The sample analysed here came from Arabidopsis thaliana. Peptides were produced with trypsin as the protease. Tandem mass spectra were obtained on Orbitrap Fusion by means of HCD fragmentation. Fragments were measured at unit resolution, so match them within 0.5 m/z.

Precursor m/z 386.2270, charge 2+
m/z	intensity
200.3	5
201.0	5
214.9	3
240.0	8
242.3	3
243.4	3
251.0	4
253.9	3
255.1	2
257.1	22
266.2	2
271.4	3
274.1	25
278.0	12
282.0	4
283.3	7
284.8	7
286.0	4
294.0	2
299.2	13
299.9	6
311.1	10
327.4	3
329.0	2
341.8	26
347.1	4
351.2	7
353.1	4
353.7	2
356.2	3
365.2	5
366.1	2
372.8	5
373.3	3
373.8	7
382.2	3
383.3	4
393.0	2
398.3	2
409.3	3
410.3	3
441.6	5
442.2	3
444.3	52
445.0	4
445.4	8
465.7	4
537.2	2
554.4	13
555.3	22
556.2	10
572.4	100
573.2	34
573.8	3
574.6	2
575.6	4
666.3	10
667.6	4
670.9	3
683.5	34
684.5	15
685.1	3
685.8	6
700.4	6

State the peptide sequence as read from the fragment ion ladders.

The precursor appears at m/z 386.2270 with charge 2+; its neutral mass is 770.439 Da.

y ions: C-terminus first, starting mass water plus a proton (19.018):
y2 274.1: +255.1 = tentatively R + V, order unknown
y3 373.3: +99.2 = V
y4 444.3: +71.0 = A
y5 572.4: +128.1 = K/Q
y6 700.4: +128.0 = K/Q
The whole peptide (MH+) lies 71.0 above the last y ion, matching A

What the steps support is A(K/Q)(K/Q)AV[255.1 Da]; they leave the rest open.

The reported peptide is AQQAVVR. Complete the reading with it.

255.1 = VR (calculated 255.170)
The peptide's calculated mass is 770.440 Da.

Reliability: fairly confident
Peaks accounted for: y2-NH3 (257.1); y2 (274.1); b3-NH3 (311.1); y3 (373.3); b4-NH3 (382.2); y4 (444.3); y5-NH3 (555.3); y5-NH3 isotope (556.2); y5 (572.4); y5 isotope (573.2); y6 (700.4)